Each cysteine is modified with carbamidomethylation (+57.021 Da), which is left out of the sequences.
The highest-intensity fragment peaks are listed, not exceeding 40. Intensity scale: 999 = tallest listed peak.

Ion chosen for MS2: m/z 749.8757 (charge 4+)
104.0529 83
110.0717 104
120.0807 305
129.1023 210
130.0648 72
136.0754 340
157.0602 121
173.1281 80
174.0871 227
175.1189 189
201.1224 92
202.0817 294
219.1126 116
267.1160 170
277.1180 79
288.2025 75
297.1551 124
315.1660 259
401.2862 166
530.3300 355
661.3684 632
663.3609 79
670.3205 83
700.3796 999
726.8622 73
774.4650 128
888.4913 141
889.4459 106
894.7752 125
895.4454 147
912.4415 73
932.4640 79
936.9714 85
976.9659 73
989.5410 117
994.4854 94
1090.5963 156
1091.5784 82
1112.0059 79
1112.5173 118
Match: NSLFEYQKNN(deam)KDSHSLTTNIMEILR (moderate, 75%); NSLFEYQKN(deam)NKDSHSLTTNIMEILR (very weak, 15%); NSLFEYQ(deam)KNNKDSHSLTTNIMEILR (very weak, 5%)
Measured neutral mass: 2995.474 Da
Annotated peaks (first sequence):
mz,ion
175.1189,y1+
288.2025,y2+
401.2862,y3+
530.3300,y4+
661.3684,y5+
888.4913,y7+
989.5410,y8+
1090.5963,y9+
936.9714,y16++
894.7752,y22+++
932.4640,y23+++
202.0817,b2+
315.1660,b3+
1112.0059,b19++
297.1551,b3-H2O+
174.0871,a2+
173.1281,internal SL-CO
201.1224,internal SL
277.1180,internal FE
104.0529,imm(M)
110.0717,imm(H)
120.0807,imm(F)
136.0754,imm(Y)
1112.5173,b19++ isotope

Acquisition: Species of origin: Homo sapiens. The sample: material: ejaculated spermatozoa. The digest was prepared with trypsin. The fragmentation method was HCD.